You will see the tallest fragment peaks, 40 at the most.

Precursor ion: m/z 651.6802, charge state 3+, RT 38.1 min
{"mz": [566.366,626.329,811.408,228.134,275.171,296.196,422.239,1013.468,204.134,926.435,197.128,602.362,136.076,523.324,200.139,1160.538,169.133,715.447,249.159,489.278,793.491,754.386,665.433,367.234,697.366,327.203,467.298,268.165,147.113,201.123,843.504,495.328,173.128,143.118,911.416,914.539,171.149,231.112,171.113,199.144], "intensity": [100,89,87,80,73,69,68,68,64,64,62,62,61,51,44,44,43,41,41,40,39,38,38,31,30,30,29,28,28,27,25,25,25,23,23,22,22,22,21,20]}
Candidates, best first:
1. AKAPVVVQFSN(+0.98)GGAGFFAGK 99%
Formula: C91H137N23O25
Theoretical neutral mass: 1952.0156 Da
Intensity explained: 75%
Backbone bonds with an ion: 15 of 19
Protein's organism: Aliivibrio salmonicida
Stretches of unproven order: A1-K2, A3-V5, G15-F16
What each peak is: [(147.113, "y1"), (204.134, "y2"), (275.171, "y3"), (422.239, "y4"), (626.329, "y6"), (697.366, "y7"), (754.386, "y8"), (811.408, "y9"), (926.435, "y10"), (1013.468, "y11"), (1160.538, "y12"), (200.139, "b2"), (467.298, "b5"), (566.366, "b6"), (665.433, "b7"), (793.491, "b8"), (169.133, "PV-28 internal"), (171.149, "VV-28 internal"), (197.128, "PV internal"), (199.144, "VV internal"), (228.134, "VQ internal"), (268.165, "APV internal"), (296.196, "PVV internal"), (327.203, "VVQ internal"), (367.234, "APVV internal"), (523.324, "PVVVQ internal")]

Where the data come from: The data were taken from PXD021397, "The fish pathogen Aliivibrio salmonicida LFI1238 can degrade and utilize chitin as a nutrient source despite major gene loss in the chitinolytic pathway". The analysed material came from Aliivibrio salmonicida LFI1238. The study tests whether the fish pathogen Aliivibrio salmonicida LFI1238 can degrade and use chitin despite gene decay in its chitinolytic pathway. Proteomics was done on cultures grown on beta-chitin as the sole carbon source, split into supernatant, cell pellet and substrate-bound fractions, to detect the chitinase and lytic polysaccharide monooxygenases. The sample: strain: LFI1238; medium: minimal medium with 1% beta-chitin as sole carbon source; time: mid-exponential phase. Protein digestion was performed with trypsin. Instrument: Q Exactive (fragmentation by HCD).